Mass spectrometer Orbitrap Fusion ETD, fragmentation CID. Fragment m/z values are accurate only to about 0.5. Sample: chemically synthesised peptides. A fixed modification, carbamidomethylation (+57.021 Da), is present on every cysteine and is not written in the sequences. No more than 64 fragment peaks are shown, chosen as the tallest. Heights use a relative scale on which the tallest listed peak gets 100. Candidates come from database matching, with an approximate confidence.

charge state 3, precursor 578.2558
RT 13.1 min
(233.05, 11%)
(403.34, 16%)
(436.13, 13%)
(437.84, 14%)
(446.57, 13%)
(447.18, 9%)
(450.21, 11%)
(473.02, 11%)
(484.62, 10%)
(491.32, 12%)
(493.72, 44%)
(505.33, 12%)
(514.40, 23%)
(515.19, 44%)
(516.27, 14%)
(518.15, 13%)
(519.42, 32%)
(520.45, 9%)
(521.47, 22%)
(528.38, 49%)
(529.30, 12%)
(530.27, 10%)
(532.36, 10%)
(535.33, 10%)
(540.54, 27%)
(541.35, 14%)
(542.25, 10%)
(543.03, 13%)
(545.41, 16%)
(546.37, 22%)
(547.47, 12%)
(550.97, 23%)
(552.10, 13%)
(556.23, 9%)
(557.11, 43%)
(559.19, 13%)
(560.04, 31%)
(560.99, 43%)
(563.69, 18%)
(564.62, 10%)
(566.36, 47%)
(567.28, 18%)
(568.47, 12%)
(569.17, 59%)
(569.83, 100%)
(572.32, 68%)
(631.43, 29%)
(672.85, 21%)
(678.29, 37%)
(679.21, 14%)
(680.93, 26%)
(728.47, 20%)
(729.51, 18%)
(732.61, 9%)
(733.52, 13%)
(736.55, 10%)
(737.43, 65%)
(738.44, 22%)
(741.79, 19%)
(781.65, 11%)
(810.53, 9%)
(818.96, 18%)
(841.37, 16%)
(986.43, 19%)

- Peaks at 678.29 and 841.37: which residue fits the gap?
  Gap 163.08: tyrosine (Y), residue mass 163.06.

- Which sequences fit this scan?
  IHEHCQSYVEM[Oxidation]QR - 0.99

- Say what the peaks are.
  450.21: y3
678.29: y5
841.37: y6
741.79: y11^2+
810.53: y12^2+
403.34: b6^2+
528.38: b8^2+
233.05: b2-18
519.42: b8-18^2+
572.32: precursor-18^3+
679.21: y5 iso1

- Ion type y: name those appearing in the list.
  y3, y5, y6, y11 and y12.